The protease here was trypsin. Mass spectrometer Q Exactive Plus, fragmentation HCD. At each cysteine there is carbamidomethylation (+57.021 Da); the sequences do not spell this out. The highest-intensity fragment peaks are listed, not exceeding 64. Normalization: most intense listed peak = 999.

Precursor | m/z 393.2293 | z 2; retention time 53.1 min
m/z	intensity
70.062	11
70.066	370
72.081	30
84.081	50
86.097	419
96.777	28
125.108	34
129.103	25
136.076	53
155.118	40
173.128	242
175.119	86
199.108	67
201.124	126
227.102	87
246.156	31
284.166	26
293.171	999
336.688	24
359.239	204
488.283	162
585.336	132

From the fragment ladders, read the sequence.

Precursor m/z 393.2293 at 2+ works out to 784.444 Da neutral mass.

The y series goes from the C-terminus, and its starting value is water plus a proton (19.018):
y1 175.119: +156.101 = R
y2 246.156: +71.037 = A
y3 359.239: +113.083 = L/I
y4 488.283: +129.044 = E
y5 585.336: +97.053 = P
Intact peptide (MH+) less the final y ion: 200.12 = a gap that could be L/I + S, or T + V

Partial sequence: [200.12]PELAR. I and L are not distinguished.

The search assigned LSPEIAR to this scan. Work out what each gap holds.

200.12 = LS (calculated 200.116)
Peptide mass: 784.444 Da (calculated).

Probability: 99%
Assigned peaks: 70.066 (immonium P) | 86.097 (immonium L/I) | 173.128 (a2) | 175.119 (y1) | 199.108 (int(PE-CO)) | 201.124 (b2) | 227.102 (int(PE)) | 246.156 (y2) | 284.166 (y5-H2O²⁺) | 293.171 (y5²⁺) | 336.688 (y6²⁺) | 359.239 (y3) | 488.283 (y4) | 585.336 (y5)